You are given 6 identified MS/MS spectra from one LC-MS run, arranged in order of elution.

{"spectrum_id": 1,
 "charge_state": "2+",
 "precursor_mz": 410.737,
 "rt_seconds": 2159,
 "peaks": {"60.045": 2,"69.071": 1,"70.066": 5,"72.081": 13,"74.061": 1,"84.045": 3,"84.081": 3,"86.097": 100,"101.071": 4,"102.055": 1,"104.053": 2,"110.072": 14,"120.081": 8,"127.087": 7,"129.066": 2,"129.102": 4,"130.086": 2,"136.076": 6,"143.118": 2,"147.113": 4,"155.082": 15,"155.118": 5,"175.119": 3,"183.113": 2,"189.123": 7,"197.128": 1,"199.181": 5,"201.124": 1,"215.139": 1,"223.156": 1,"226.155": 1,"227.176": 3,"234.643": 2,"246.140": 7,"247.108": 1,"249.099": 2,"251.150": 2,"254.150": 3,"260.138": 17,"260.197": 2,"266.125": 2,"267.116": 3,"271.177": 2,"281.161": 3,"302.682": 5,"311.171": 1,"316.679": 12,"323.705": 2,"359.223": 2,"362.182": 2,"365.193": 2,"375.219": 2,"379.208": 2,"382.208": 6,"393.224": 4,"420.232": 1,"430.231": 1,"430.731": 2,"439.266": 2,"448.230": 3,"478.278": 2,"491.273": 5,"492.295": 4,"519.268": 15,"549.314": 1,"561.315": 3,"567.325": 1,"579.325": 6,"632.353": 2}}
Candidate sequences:
  [Delta:H(2)C(2)]-AGVQHLLG - fairly confident
Share of listed intensity explained: 70% | Protein match: Malate dehydrogenase (mdh, Q0K8F5) | Position in protein: 320-327
Labelled peaks:
* 189.123 = y2
* 439.266 = y4
* 567.325 = y5
* 155.082 = b2
* 254.150 = b3
* 382.208 = b4
* 519.268 = b5
* 260.138 = b5²⁺
* 632.353 = b6
* 316.679 = b6²⁺
* 70.066 = a1
* 127.087 = a2
* 226.155 = a3
* 491.273 = a5
* 199.181 = internal LL-CO
* 223.156 = internal HL-CO
* 227.176 = internal LL
* 251.150 = internal HL
* 266.125 = internal QH
* 365.193 = internal VQH
* 379.208 = internal QHL
* 478.278 = internal VQHL
* 492.295 = internal QHLL
* 72.081 = imm(V)
* 84.045 = imm(Q-NH3)
* 86.097 = imm(L/I)
* 101.071 = imm(Q)
* 110.072 = imm(H)

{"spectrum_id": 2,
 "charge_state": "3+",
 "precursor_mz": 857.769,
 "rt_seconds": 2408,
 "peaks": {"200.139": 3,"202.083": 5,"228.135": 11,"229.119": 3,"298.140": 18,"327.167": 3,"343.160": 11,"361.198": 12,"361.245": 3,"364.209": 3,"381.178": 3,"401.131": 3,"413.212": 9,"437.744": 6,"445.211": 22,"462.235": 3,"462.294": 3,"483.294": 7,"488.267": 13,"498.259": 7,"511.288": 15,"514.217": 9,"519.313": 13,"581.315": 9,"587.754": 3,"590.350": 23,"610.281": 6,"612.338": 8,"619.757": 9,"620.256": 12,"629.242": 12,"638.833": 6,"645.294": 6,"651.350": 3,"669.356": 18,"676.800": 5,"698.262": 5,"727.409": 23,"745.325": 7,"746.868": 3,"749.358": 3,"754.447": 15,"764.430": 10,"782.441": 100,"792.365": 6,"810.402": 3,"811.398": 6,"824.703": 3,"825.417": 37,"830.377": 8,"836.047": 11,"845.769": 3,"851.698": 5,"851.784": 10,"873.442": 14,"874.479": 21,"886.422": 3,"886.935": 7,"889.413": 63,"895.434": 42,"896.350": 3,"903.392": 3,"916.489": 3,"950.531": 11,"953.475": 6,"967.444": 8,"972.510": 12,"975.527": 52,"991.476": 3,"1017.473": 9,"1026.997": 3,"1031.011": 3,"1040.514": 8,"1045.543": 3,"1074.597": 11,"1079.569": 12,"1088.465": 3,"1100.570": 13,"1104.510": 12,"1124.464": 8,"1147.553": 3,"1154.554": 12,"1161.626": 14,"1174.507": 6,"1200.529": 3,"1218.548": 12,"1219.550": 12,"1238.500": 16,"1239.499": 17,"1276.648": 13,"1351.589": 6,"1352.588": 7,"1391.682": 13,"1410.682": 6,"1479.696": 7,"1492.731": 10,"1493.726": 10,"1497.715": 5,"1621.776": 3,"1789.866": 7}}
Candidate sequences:
  [Delta:H(2)C(2)]-KGDAITGIPAETDDSVTFHAGTTLK - fairly confident
Share of listed intensity explained: 54% | Protein match: Phosphoribosylamine--glycine ligase (purD, Q0KD60) | Position in protein: 345-369
Labelled peaks:
* 361.245 = y3
* 462.294 = y4
* 519.313 = y5
* 590.350 = y6
* 727.409 = y7
* 364.209 = y7²⁺
* 874.479 = y8
* 437.744 = y8²⁺
* 975.527 = y9
* 488.267 = y9²⁺
* 1074.597 = y10
* 1161.626 = y11
* 581.315 = y11²⁺
* 1276.648 = y12
* 638.833 = y12²⁺
* 1391.682 = y13
* 1492.731 = y14
* 746.868 = y14²⁺
* 1621.776 = y15
* 811.398 = y15²⁺
* 1789.866 = y17
* 895.434 = y17²⁺
* 1031.011 = y20²⁺
* 327.167 = b3
* 511.288 = b5
* 612.338 = b6
* 669.356 = b7
* 782.441 = b8
* 950.531 = b10
* 1079.569 = b11
* 1410.682 = b14
* 1497.715 = b15
* 749.358 = b15²⁺
* 991.476 = b19²⁺
* 1026.997 = b20²⁺
* 886.422 = y17-H2O²⁺
* 381.178 = b4-NH3
* 651.350 = b7-H2O
* 764.430 = b8-H2O
* 1479.696 = b15-H2O
* 1147.553 = b23-H2O²⁺
* 483.294 = a5
* 754.447 = a8
* 298.140 = internal PAE
* 514.217 = internal PAETD
* 629.242 = internal PAETDD
* 1493.726 = y14 isotope

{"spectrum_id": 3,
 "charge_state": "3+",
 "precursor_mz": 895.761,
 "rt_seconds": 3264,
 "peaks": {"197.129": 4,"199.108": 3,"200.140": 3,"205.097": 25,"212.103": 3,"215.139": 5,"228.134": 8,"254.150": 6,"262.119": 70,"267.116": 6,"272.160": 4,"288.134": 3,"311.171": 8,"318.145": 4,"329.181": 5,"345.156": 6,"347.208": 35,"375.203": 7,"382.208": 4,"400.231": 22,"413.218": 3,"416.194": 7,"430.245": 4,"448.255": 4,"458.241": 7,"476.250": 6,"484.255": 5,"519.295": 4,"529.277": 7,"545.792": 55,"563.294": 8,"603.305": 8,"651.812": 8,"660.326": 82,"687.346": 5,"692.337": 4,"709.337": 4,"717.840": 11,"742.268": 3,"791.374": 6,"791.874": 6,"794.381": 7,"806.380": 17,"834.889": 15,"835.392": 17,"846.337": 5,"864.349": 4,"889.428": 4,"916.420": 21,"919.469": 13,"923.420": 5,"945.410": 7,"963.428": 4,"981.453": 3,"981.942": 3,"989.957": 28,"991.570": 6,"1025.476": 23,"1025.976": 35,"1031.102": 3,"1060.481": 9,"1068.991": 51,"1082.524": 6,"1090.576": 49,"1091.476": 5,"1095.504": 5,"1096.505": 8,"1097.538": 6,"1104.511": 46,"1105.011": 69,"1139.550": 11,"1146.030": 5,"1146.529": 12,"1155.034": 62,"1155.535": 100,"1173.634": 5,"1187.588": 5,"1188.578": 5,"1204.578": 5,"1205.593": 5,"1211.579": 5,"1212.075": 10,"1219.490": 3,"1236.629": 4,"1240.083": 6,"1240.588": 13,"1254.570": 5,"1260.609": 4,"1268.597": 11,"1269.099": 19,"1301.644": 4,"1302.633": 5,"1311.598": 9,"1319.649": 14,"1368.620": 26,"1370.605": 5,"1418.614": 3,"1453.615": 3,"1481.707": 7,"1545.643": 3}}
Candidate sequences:
  ATWM[Oxidation]AGETVQILGGN[Deamidated]GYINEYPAGR - confident
Share of listed intensity explained: 21%
Labelled peaks:
* 400.231 = y4
* 563.294 = y5
* 692.337 = y6
* 806.380 = y7
* 919.469 = y8
* 1082.524 = y9
* 1139.550 = y10
* 1254.570 = y11
* 1311.598 = y12
* 1368.620 = y13
* 1481.707 = y14
* 864.349 = b8
* 963.428 = b9
* 1091.476 = b10
* 1204.578 = b11
* 1155.535 = y22-NH3²⁺
* 846.337 = b8-H2O
* 945.410 = b9-H2O
* 228.134 = internal LGG
* 311.171 = internal TVQ-H2O
* 329.181 = internal TVQ

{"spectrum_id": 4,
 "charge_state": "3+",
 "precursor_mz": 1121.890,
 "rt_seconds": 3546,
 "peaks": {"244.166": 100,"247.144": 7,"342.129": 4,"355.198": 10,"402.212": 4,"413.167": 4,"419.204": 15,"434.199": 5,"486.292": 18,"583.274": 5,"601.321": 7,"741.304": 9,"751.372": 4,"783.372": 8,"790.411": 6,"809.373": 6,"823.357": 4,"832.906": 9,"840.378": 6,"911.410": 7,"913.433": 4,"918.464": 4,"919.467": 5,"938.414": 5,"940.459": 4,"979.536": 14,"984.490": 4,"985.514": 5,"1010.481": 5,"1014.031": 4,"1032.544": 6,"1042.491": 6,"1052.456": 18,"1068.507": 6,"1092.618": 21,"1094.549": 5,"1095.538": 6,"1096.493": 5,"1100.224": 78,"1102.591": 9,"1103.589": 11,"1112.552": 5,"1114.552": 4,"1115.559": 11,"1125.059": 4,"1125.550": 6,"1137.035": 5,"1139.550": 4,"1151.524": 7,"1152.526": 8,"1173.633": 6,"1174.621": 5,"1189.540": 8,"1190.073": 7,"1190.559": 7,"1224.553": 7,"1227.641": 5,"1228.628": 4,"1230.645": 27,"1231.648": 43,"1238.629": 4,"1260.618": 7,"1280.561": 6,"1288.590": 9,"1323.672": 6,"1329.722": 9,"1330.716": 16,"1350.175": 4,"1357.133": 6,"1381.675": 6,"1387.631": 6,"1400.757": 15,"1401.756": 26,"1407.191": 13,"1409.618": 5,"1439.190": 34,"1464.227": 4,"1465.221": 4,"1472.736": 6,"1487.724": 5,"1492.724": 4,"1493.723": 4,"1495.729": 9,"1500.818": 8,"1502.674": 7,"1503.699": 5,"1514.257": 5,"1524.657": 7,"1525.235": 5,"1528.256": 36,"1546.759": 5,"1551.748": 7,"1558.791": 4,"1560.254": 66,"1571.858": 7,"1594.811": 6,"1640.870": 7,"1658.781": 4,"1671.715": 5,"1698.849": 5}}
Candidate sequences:
  RFDRVEASSM[Oxidation]GALEVSQQQLEAALEDLEPK selected as M+1 - fairly confident
Share of listed intensity explained: 42% | Protein match: Histidinol dehydrogenase (hisD, Q0K687) | Position in protein: 64-93
Labelled peaks:
* 244.166 = y2
* 486.292 = y4
* 601.321 = y5
* 985.514 = y9
* 1114.552 = y10
* 1227.641 = y11
* 1698.849 = y15
* 1472.736 = y27²⁺
* 419.204 = b3
* 402.212 = b6²⁺
* 783.372 = b14²⁺
* 832.906 = b15²⁺
* 940.459 = b17²⁺
* 1068.507 = b19²⁺
* 1125.059 = b20²⁺
* 1260.618 = b23²⁺
* 1381.675 = b25²⁺
* 1439.190 = b26²⁺
* 1495.729 = b27²⁺
* 1560.254 = b28²⁺
* 355.198 = y3-H2O
* 1594.811 = y14-NH3
* 1464.227 = y27-NH3²⁺
* 1551.748 = b28-NH3²⁺
* 1100.224 = parent-CH4SO³⁺
* 1115.559 = parent-H2O³⁺

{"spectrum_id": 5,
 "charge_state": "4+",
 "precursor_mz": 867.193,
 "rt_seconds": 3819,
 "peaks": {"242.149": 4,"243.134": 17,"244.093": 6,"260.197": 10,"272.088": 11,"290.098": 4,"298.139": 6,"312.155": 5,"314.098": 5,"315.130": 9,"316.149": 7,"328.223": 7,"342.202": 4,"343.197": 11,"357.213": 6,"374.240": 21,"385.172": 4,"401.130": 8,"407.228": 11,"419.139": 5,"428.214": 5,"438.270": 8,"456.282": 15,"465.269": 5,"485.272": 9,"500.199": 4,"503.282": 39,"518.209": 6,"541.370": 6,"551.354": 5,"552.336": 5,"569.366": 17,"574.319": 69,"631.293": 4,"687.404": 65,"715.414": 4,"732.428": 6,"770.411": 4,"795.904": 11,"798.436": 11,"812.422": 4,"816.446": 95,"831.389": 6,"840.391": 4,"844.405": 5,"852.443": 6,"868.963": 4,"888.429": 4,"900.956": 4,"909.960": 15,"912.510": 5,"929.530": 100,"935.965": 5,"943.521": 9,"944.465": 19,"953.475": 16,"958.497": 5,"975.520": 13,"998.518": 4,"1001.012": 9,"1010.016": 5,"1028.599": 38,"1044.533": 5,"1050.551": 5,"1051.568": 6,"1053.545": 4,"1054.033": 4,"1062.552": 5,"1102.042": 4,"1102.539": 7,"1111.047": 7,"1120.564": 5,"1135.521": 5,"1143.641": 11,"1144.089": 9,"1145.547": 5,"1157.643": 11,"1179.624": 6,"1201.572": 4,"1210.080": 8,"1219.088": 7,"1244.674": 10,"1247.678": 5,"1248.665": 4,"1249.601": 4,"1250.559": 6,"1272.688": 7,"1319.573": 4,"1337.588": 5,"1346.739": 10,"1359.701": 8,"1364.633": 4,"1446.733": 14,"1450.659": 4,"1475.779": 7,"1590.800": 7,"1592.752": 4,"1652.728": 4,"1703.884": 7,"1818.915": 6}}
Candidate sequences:
  LLTQIYNESGKVEDLDSLSDSEVLELAENLK selected as M+1 - confident
Share of listed intensity explained: 80% | Protein match: DNA-directed RNA polymerase subunit beta (rpoB, Q0K606) | Position in protein: 1163-1193
Labelled peaks:
* 260.197 = y2
* 374.240 = y3
* 503.282 = y4
* 574.319 = y5
* 687.404 = y6
* 816.446 = y7
* 929.530 = y8
* 465.269 = y8²⁺
* 1028.599 = y9
* 1157.643 = y10
* 1244.674 = y11
* 1359.701 = y12
* 1446.733 = y13
* 328.223 = b3
* 456.282 = b4
* 569.366 = b5
* 732.428 = b6
* 975.520 = b8
* 1062.552 = b9
* 1346.739 = b12
* 1475.779 = b13
* 1590.800 = b14
* 795.904 = b14²⁺
* 1703.884 = b15
* 852.443 = b15²⁺
* 1818.915 = b16
* 909.960 = b16²⁺
* 953.475 = b17²⁺
* 1010.016 = b18²⁺
* 1111.047 = b20²⁺
* 1219.088 = b22²⁺
* 357.213 = y3-NH3
* 485.272 = y4-H2O
* 798.436 = y7-H2O
* 912.510 = y8-NH3
* 438.270 = b4-H2O
* 551.354 = b5-H2O
* 552.336 = b5-NH3
* 958.497 = b8-NH3
* 1044.533 = b9-H2O
* 1102.539 = b10-NH3
* 900.956 = b16-H2O²⁺
* 944.465 = b17-H2O²⁺
* 1001.012 = b18-H2O²⁺
* 1102.042 = b20-H2O²⁺
* 1210.080 = b22-H2O²⁺
* 541.370 = a5
* 242.149 = internal QI
* 243.134 = internal LE
* 244.093 = internal NE
* 272.088 = internal SDS-H2O
* 290.098 = internal SDS
* 298.139 = internal LDS-H2O
* 315.130 = internal AEN
* 316.149 = internal LDS
* 342.202 = internal EVL
* 343.197 = internal LTQ
* 419.139 = internal SDSE
* 428.214 = internal LAEN

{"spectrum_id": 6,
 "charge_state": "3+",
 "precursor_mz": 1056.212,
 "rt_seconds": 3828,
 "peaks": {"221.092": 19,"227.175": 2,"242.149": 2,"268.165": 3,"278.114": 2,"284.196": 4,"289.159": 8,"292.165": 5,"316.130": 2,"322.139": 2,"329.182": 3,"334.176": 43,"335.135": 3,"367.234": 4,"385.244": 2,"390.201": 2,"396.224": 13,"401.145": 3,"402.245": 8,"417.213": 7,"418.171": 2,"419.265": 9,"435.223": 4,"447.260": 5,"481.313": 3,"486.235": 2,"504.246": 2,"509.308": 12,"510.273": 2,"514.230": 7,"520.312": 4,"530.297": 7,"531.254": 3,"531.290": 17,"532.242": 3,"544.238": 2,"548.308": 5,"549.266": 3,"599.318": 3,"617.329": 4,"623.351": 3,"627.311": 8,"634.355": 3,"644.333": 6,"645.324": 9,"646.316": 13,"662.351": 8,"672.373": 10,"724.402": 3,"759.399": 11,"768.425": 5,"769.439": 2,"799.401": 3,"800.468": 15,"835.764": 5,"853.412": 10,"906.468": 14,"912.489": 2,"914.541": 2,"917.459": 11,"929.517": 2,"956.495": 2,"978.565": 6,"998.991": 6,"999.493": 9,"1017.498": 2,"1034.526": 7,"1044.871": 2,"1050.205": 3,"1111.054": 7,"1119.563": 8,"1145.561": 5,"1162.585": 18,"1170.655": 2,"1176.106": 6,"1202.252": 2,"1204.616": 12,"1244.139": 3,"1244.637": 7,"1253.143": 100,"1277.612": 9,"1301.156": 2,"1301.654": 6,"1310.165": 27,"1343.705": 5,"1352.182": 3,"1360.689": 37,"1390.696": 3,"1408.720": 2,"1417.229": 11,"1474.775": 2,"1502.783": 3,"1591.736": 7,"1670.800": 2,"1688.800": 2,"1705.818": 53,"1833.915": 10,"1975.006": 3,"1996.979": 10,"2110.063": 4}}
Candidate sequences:
  YGLLTNPGLQIYKPW[Dioxidation]LDQQFIDELGGR - fairly confident
Share of listed intensity explained: 83% | Protein match: Argininosuccinate synthase (argG, Q0JY61) | Position in protein: 143-169
Labelled peaks:
* 289.159 = y3
* 402.245 = y4
* 531.290 = y5
* 646.316 = y6
* 906.468 = y8
* 1034.526 = y9
* 1162.585 = y10
* 1277.612 = y11
* 1390.696 = y12
* 1705.818 = y14
* 853.412 = y14²⁺
* 1833.915 = y15
* 917.459 = y15²⁺
* 1996.979 = y16
* 998.991 = y16²⁺
* 2110.063 = y17
* 1119.563 = y18²⁺
* 1176.106 = y19²⁺
* 1253.143 = y21²⁺
* 1310.165 = y22²⁺
* 1360.689 = y23²⁺
* 1417.229 = y24²⁺
* 221.092 = b2
* 334.176 = b3
* 447.260 = b4
* 548.308 = b5
* 662.351 = b6
* 759.399 = b7
* 929.517 = b9
* 1170.655 = b11
* 1204.616 = b20²⁺
* 1017.498 = y9-NH3
* 1145.561 = y10-NH3
* 1591.736 = y13-NH3
* 1688.800 = y14-NH3
* 1111.054 = y18-NH3²⁺
* 1244.139 = y21-H2O²⁺
* 1244.637 = y21-NH3²⁺
* 1301.156 = y22-H2O²⁺
* 1301.654 = y22-NH3²⁺
* 1352.182 = y23-NH3²⁺
* 1408.720 = y24-NH3²⁺
* 530.297 = b5-H2O
* 645.324 = b6-NH3
* 799.401 = b8-NH3
* 912.489 = b9-NH3
* 419.265 = a4
* 520.312 = a5
* 634.355 = a6
* 1050.205 = parent-H2O³⁺
* 227.175 = internal LL
* 242.149 = internal LQ
* 268.165 = internal PGL
* 284.196 = internal GLL
* 292.165 = internal YK
* 316.130 = internal PW[Dioxidation]
* 329.182 = internal LTN
* 385.244 = internal GLLT
* 396.224 = internal PGLQ
* 504.246 = internal QFID
* 509.308 = internal PGLQI
* 544.238 = internal PW[Dioxidation]LD
* 672.373 = internal PGLQIY
* 999.493 = y16²⁺ isotope

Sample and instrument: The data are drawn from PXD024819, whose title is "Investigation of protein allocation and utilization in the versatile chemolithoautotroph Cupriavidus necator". This one is from Cupriavidus necator H16. The study asks how the chemolithoautotroph Cupriavidus necator H16 allocates its proteome across growth conditions. Cells were grown in chemostats limited by fructose, formate, succinate or ammonium, with the dilution (growth) rate raised stepwise from 0.05 to 0.25 per hour. Steady-state proteomes were quantified label-free and used to constrain a resource balance analysis model. Bead-beating lysis in urea/TEAB, DTT reduction, chloroacetamide alkylation, Lys-C and trypsin digestion, SPE cleanup; nanoLC C18 (50 cm) 90 min gradient on Q Exactive HF, data-dependent top-8 acquisition, label-free. Protease used: trypsin. These are HCD spectra acquired on Q Exactive HF.